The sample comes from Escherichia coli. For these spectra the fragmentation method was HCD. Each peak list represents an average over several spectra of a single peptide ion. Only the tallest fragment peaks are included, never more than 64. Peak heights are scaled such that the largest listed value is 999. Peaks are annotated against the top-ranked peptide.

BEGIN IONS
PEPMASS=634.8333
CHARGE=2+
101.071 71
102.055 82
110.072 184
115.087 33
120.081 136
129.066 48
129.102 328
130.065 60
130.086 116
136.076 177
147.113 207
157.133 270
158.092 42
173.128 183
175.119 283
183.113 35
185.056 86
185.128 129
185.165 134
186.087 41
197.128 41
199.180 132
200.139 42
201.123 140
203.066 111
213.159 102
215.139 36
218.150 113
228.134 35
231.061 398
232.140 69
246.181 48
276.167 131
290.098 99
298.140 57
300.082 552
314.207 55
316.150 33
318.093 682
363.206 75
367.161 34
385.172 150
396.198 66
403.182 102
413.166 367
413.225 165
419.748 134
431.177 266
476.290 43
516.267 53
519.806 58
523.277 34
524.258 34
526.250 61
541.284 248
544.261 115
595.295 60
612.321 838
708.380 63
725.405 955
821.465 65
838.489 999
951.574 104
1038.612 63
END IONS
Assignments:
- 101.071: immonium Q
- 110.072: immonium H
- 157.133: LA-CO internal
- 158.092: y(1)-NH3
- 173.128: SI-CO internal
- 175.119: y(1)
- 183.113: SI-H2O internal
- 185.128: LA internal
- 201.123: SI internal
- 203.066: a(2)
- 231.061: b(2)
- 276.167: y(2)
- 290.098: a(3)
- 298.140: DSI-H2O internal
- 300.082: b(3)-H2O
- 314.207: SIL internal
- 316.150: DSI internal
- 318.093: b(3)
- 363.206: y(6)++
- 396.198: y(3)-NH3
- 403.182: a(4)
- 413.166: b(4)-H2O
- 413.225: y(3)
- 419.748: y(7)++
- 431.177: b(4)
- 476.290: y(8)++
- 516.267: a(5)
- 519.806: y(9)++
- 523.277: y(4)-H2O
- 524.258: y(4)-NH3
- 526.250: b(5)-H2O
- 541.284: y(4)
- 544.261: b(5)
- 595.295: y(5)-NH3
- 612.321: y(5)
- 708.380: y(6)-NH3
- 725.405: y(6)
- 821.465: y(7)-NH3
- 838.489: y(7)
- 951.574: y(8)
- 1038.612: y(9)
Peptide candidates:
1) DDSILLAQHTR (very strong)
Modified residues: none
Formula: C53H89N17O19
Calculated monoisotopic mass: 1267.6521 Da
Matched intensity: 79%
Cleavages seen: 9 of 10
Protein match: NAD-capped RNA hydrolase NudC (nudC, P32664)
Taxon: Escherichia coli
Order not fixed by the main ion series: none